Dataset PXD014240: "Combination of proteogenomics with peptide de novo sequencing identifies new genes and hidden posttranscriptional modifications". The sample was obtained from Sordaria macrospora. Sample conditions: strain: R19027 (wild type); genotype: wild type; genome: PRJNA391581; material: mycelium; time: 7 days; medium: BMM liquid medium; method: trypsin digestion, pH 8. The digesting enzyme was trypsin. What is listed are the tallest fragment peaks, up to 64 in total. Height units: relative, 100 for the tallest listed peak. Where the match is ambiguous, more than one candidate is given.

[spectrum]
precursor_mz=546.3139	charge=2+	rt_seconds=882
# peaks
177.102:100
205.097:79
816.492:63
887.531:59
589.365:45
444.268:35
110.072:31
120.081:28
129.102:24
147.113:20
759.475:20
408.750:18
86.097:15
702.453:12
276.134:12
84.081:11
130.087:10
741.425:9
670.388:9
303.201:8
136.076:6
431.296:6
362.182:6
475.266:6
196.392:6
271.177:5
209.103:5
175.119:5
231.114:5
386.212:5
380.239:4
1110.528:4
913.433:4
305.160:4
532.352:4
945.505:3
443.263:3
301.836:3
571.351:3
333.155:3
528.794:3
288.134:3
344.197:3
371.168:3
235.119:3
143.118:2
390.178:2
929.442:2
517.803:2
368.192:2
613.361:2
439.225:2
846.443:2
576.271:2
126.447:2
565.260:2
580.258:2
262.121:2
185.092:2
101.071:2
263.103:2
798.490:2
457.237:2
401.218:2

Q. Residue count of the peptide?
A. 12 amino acid residues.

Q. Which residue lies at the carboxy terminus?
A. It is lysine (K).

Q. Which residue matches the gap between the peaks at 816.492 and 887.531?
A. Spacing 71.039 -> alanine (A), residue mass 71.037.

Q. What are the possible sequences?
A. GFAGGLGTKGVK (99%)

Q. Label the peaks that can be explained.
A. 84.081 Imm-K-NH3 | 86.097 Imm-L/I | 120.081 Imm-F | 129.102 y1-H2O | 130.087 y1-NH3 | 147.113 y1 | 177.102 a2 | 205.097 b2 | 276.134 b3 | 303.201 y3 | 305.160 a4 | 333.155 b4 | 362.182 a5 | 380.239 y8 2+ | 386.212 b9-H2O 2+ | 390.178 b5 | 408.750 y9 2+ | 431.296 y4 | 444.268 y10 2+ | 517.803 y11 2+ | 532.352 y5 | 571.351 y6-H2O | 589.365 y6 | 702.453 y7 | 759.475 y8 | 798.490 y9-H2O | 816.492 y9 | 846.443 b10 | 887.531 y10 | 945.505 b11

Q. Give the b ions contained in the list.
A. b2, b3, b4, b5, b10 and b11.